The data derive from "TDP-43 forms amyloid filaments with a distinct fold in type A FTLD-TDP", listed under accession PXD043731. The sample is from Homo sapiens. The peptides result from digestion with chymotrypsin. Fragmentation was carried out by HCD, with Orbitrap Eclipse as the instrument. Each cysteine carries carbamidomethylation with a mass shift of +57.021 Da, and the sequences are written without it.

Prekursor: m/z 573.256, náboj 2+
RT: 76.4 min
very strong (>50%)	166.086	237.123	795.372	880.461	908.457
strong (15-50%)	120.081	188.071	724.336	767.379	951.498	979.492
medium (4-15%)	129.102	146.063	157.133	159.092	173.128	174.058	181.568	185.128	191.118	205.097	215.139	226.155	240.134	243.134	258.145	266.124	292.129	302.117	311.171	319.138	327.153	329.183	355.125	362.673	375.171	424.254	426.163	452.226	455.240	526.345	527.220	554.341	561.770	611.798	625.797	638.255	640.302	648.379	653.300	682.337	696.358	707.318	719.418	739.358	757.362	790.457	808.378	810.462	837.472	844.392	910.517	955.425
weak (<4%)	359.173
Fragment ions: a1 = 146.06 | immonium W = 159.09 | b1 = 174.06 | y1 = 205.10 | b2 = 302.12 | y3 = 455.24 | y6-H2O = 739.36 | y6 = 757.36 | y7 = 844.39 | y8-NH3 = 955.43
Peptide: (+42.01)-MQSTSNHLW (strong)
PTMs: acetylation on the N-terminus
Intensity explained: 9%
Bonds covered: 5 of 8
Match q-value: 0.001
From protein: Serine/threonine-protein kinase TBK1 (TBK1, Q9UHD2)
Position in protein: 1-9
Observed mass: 1144.497 Da
Residues whose order the peaks leave open: T4-N6, H7-L8